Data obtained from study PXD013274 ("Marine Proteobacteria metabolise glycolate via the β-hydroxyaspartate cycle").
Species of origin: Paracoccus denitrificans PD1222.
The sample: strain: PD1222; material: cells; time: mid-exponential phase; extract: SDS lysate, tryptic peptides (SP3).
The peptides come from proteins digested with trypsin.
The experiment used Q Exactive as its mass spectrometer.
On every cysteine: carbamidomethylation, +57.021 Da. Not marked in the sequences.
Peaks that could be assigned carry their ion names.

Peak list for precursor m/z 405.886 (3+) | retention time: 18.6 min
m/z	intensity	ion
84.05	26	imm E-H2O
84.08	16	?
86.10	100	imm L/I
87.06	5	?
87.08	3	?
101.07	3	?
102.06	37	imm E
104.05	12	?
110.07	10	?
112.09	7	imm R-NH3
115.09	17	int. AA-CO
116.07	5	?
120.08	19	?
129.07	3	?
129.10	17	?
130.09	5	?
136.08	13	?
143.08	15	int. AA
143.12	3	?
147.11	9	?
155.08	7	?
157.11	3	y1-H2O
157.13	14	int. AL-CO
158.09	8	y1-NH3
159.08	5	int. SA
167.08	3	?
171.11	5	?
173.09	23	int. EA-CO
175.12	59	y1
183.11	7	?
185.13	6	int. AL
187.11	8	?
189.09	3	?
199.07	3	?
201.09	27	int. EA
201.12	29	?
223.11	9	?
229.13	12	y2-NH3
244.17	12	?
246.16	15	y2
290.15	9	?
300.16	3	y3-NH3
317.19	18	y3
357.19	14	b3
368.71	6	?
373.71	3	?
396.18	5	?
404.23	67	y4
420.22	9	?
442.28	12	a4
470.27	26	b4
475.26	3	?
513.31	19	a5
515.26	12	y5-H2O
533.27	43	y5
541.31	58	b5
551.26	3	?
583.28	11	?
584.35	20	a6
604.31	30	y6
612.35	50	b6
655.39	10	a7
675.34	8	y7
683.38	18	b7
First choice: REALAAAESAAR (prob. 0.99)
Modified residues: none; Chemical formula: C49H86N18O18; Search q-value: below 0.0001; From protein: Histone family protein nucleoid-structuring protein H-NS (Pden_2782, A1B5S2); Protein positions: 33-44; Species: Paracoccus denitrificans; Measured neutral mass: 1214.636 Da; Residues the ladder does not order: R1-A3